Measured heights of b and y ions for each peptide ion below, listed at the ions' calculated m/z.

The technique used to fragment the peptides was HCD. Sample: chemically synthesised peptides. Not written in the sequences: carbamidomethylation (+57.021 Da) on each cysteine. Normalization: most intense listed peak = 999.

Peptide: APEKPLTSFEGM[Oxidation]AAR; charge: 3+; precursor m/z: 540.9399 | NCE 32
169.097  131 b2
175.119  135 y1
232.618  37 y4^2
246.156  94 y2
261.129  56 y5^2
298.140  65 b3
317.193  188 y3
325.650  27 y6^2
399.184  90 y7^2
412.729  38 b8^2
426.235  82 b4
442.700  26 y8^2
464.229  93 y4
486.263  35 b9^2
521.250  999 y5
579.295  18 b11^2
598.292  104 y11^2
636.372  82 b6
650.293  794 y6
662.340  112 y12^2
726.861  69 y13^2
737.419  102 b7
775.388  83 y14^2
797.361  276 y7
824.451  273 b8
884.393  212 y8
971.520  99 b9
985.441  75 y9
1098.525  20 y10
1195.578  126 y11

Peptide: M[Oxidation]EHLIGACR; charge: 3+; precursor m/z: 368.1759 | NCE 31
168.078  2 y2^2
175.119  99 y1
203.597  21 y3^2
207.576  2 b3^2
232.108  8 y4^2
288.650  7 y5^2
335.150  168 y2
406.187  104 y3
413.721  6 y7^2
414.144  144 b3
463.208  999 y4
527.228  33 b4
576.292  109 y5
689.376  34 y6
697.334  2 b6

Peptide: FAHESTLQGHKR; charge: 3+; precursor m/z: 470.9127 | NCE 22
175.119  123 y1
219.113  162 b2
220.640  37 y3^2
249.151  66 y4^2
303.214  30 y2
313.180  82 y5^2
356.172  246 b3
369.722  30 y6^2
393.693  27 b7^2
420.246  38 y7^2
440.273  46 y3
457.722  66 b8^2
463.762  365 y8^2
485.214  112 b4
486.233  35 b9^2
497.294  291 y4
528.283  790 y9^2
572.246  27 b5
596.813  999 y10^2
618.810  172 b11^2
625.353  159 y5
632.331  145 y11^2
673.294  77 b6
786.378  55 b7
914.437  18 b8

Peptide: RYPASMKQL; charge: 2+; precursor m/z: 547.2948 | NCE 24
132.102  6 y1
260.160  297 y2
320.172  48 b2
388.255  69 y3
417.224  9 b3
417.718  31 b7^2
481.747  707 b8^2
488.262  42 b4
519.296  21 y4
575.294  52 b5
606.328  20 y5
706.334  285 b6
774.418  41 y7
834.429  999 b7
937.481  20 y8

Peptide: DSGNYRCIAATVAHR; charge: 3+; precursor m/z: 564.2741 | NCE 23
175.119  167 y1
192.111  34 y3^2
203.066  167 b2
241.645  75 y4^2
292.169  311 y5^2
312.178  190 y2
327.688  310 y6^2
363.206  228 y7^2
374.131  59 b4
383.215  728 y3
427.167  194 b7^2
482.283  533 y4
483.709  374 b8^2
519.227  894 b9^2
554.746  675 b10^2
577.814  122 y10^2
583.331  845 y5
605.269  290 b11^2
654.368  999 y6
659.346  275 y11^2
690.322  78 b13^2
716.367  161 y12^2
725.405  659 y7
744.878  639 y13^2
758.852  112 b14^2
853.326  136 b7
966.410  130 b8
1037.447  167 b9
1108.484  73 b10

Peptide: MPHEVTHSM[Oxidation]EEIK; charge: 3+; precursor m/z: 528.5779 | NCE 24
147.113  168 y1
229.101  145 b2
260.197  479 y2
348.163  11 b6^2
366.159  78 b3
376.678  37 y6^2
389.239  20 y3
416.692  96 b7^2
445.208  73 y7^2
460.208  39 b8^2
495.202  17 b4
495.732  50 y8^2
518.282  17 y4
533.726  26 b9^2
545.266  112 y9^2
594.270  16 b5
598.247  60 b10^2
609.787  285 y10^2
662.768  627 b11^2
665.317  41 y5
678.317  999 y11^2
719.310  75 b12^2
726.843  939 y12^2
752.349  177 y6
889.408  13 y7
990.456  23 y8
1089.525  27 y9
1218.567  22 y10

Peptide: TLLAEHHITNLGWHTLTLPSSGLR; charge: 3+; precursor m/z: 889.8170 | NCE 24
175.119  105 y1
215.139  264 b2
328.223  132 b3
333.184  29 b6^2
399.260  71 b4
528.303  116 b5
565.801  56 b10^2
591.336  672 y11^2
616.341  999 y6
622.343  90 b11^2
650.854  212 b12^2
665.362  277 b6
684.375  97 y12^2
712.886  205 y13^2
729.425  365 y7
743.894  151 b13^2
769.428  92 y14^2
802.421  230 b7
812.423  957 b14^2
826.449  46 y15^2
830.473  918 y8
862.947  634 b15^2
876.973  351 y16^2
915.505  180 b8
919.489  492 b16^2
933.515  310 y17^2
943.557  671 y9
970.013  300 b17^2
1002.045  524 y18^2
1026.555  387 b18^2
1044.605  892 y10
1070.574  405 y19^2
1075.081  33 b19^2
1130.595  51 b10
1135.095  150 y20^2
1162.113  35 b21^2
1170.614  216 y21^2
1181.664  248 y11
1227.156  127 y22^2
1243.679  117 b11
1247.166  43 b23^2
1300.701  144 b12
1424.765  50 y13
1486.780  254 b13